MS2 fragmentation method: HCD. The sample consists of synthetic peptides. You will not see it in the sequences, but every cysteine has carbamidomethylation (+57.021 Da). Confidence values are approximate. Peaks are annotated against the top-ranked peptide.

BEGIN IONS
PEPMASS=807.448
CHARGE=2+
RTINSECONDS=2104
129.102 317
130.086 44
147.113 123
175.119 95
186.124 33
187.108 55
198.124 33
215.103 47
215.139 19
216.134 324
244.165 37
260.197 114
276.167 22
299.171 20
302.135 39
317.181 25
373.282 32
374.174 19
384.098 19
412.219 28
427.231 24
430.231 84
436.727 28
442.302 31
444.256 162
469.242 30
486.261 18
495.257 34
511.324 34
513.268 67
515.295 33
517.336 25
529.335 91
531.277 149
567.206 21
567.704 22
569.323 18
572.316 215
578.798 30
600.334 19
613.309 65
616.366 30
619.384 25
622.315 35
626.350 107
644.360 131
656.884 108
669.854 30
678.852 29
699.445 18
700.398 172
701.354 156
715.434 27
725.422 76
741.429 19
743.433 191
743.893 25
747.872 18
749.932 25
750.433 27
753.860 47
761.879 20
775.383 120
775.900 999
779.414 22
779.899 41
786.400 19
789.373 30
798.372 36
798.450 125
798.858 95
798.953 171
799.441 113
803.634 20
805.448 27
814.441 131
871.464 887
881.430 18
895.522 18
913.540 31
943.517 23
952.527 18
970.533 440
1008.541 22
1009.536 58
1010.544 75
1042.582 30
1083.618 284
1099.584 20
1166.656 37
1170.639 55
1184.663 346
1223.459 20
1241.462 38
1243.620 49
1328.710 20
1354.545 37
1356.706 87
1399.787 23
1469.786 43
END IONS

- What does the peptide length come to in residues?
  Residues: 16.

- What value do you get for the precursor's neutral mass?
  1612.881 Da. Working: subtract the proton mass 1.00728 from the m/z, then multiply by 2.

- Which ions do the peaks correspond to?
  175.12: y1 +R
276.17: y2 +T
444.26: y4 +PA
515.30: y5 +A
572.32: y6 +G
701.35: y7 +E
814.44: y8 +L
871.46: y9 +G
970.53: y10 +V
1083.62: y11 +L
1184.66: y12 +T
656.88: y13(2+) +K
1399.79: y14 +S
700.40: y14(2+)
749.93: y15(2+) +V
215.10: b2 +DV
302.14: b3 +S
430.23: b4 +K
531.28: b5 +T
644.36: b6 +L
743.43: b7 +V
913.54: b9 +GL
1042.58: b10 +E
1170.64: b12 +GA
427.23: y4-NH3
952.53: y10-H2O
1166.66: y12-H2O
741.43: y15-NH3(2+)
412.22: b4-H2O
513.27: b5-H2O
626.35: b6-H2O
725.42: b7-H2O
895.52: b9-H2O
187.11: a2
616.37: a6
715.43: a7
798.45: parent-H2O(2+)
198.12: int SK-H2O
215.14: int TL
216.13: int SK
299.17: int SKT-H2O
317.18: int SKT
442.30: int KTLV
750.43: y15(2+) isotope
798.95: parent-H2O(2+) isotope

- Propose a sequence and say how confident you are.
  {"DVSKTLVGLEGAPATR": "secure, 99%"}

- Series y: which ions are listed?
  y1, y2, y4, y5, y6, y7, y8, y9, y10, y11, y12, y13, y14 and y15.

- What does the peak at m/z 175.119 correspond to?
  m/z 175.119 is due to y1, that is, the last residue (R), charge 1+.

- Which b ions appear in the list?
  b2, b3, b4, b5, b6, b7, b9, b10 and b12.